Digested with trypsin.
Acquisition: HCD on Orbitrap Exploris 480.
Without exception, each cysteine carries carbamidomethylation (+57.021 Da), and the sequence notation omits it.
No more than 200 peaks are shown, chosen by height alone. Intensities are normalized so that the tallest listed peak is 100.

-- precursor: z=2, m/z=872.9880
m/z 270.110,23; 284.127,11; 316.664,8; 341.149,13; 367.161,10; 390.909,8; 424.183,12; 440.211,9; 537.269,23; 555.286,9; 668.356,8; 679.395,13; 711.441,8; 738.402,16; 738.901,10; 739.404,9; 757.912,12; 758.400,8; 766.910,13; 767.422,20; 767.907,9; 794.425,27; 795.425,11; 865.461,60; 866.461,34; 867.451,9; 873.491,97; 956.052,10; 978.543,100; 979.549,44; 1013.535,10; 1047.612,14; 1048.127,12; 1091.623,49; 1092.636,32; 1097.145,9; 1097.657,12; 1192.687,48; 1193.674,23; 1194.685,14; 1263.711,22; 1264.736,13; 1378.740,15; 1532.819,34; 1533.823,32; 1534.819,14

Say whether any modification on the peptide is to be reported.
No, none.

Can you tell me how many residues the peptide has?
16 amino acid residues.

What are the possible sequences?
VIGPDATILADFMLIR [99%]

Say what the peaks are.
679.395 y5, 794.425 y6, 865.461 y7, 978.543 y8, 1091.623 y9, 1192.687 y10, 1263.711 y11, 1378.740 y12, 738.402 y13^2, 1532.819 y14, 766.910 y14^2, 767.422 b8, 757.912 y14-H2O^2, 758.400 y14-NH3^2, 270.110 internal-GPD, 738.901 y13^2 iso1, 739.404 y13^2 iso2, 795.425 y6 iso1, 866.461 y7 iso1, 979.549 y8 iso1, 1092.636 y9 iso1, 1533.823 y14 iso1, 1534.819 y14 iso2

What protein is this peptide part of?
Adenylosuccinate lyase (BHS09_09905, A0AAE6FXN9), residues 315 to 330; number of other genes with the same peptide: 1.

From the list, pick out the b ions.
b8.